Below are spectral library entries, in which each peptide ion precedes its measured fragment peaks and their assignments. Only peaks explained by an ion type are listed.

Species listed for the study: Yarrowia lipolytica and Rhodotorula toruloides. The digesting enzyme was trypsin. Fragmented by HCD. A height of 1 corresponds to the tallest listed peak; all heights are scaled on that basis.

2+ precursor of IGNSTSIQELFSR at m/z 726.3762
171.111/0.10 b2
172.071/0.03 internal GN
174.086/0.03 internal NS-CO
175.117/0.05 y1
202.081/0.06 internal NS
259.102/0.04 internal GNS
262.149/0.18 y2
285.154/0.20 b3
344.192/0.03 a4
354.177/0.05 b4-H2O
372.186/0.12 b4
409.218/0.25 y3
455.223/0.07 b5-H2O
473.232/0.03 b5
522.302/0.19 y4
542.255/0.04 b6-H2O
543.240/0.03 b6-NH3
560.267/0.03 b6
632.318/0.04 y11-H2O 2+
641.324/0.04 y11 2+
651.344/0.29 y5
655.334/0.03 b7-H2O
656.329/0.05 b7-NH3
660.827/0.04 y12-H2O 2+
669.836/0.03 y12 2+
717.370/0.16 prec-H2O 2+
761.395/0.03 y6-H2O
762.379/0.05 y6-NH3
779.403/0.70 y6
892.486/0.44 y7
961.513/0.03 y8-H2O
979.518/1.00 y8
1043.541/0.02 b10
1062.549/0.04 y9-H2O
1080.565/0.74 y9
1149.589/0.04 y10-H2O
1167.596/0.42 y10
1281.642/0.09 y11
1321.636/0.05 y12-NH3
1338.661/0.33 y12
Certainty: 0.99